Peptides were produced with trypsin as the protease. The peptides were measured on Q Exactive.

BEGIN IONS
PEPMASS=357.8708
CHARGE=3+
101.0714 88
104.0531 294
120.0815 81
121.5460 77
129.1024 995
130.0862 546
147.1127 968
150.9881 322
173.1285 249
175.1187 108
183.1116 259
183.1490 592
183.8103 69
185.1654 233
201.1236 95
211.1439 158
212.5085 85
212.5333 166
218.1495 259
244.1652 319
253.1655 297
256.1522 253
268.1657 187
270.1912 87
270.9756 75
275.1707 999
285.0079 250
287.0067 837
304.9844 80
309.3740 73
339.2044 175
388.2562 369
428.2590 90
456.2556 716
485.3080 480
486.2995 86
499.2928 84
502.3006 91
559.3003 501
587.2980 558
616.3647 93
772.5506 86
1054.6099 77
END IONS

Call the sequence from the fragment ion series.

The neutral mass is 1070.591 Da for the 3+ precursor at m/z 357.8708.

y ladder, starting at 19.018 for water plus a proton, read from the C-terminus:
y1 147.1127: +128.0949 = K
y2 218.1495: +71.0368 = A
y3 275.1707: +57.0212 = G
y4 388.2562: +113.0855 = L/I
y5 485.3080: +97.0518 = P
The gap from the last y ion to the whole peptide (MH+) is 586.29, which corresponds to unidentified residues

Starting from a proton (1.007), the b series reads from the N-terminus:
b2 270.1912: +269.1839 = a gap, perhaps L/I + R
b? 456.2556: +186.0644 = a gap, perhaps W, or A + D, or E + G
b? 587.2980: +131.0424 = M

Combined: (269.1839 Da)(186.0644 Da)MPLGAK. These steps give only the mass of each gap. Leu and Ile weigh the same, so both are written L.

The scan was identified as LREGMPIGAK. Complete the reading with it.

LR weighs 269.185, for the gap of 269.1839.
EG weighs 186.064, for the gap of 186.0644.
Peptide mass: 1070.591 Da (calculated).

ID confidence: very strong
Fragment assignments: {"275.1707": "y3", "129.1024": "y1-H2O", "147.1127": "y1", "456.2556": "b4", "183.1490": "int PI-CO", "587.2980": "b5", "130.0862": "y1-NH3", "559.3003": "a5", "485.3080": "y5", "388.2562": "y4", "253.1655": "b2-NH3", "104.0531": "immonium M", "218.1495": "y2", "268.1657": "int PIG", "339.2044": "int PIGA", "211.1439": "int PI", "201.1236": "y2-NH3", "428.2590": "a4", "270.1912": "b2"}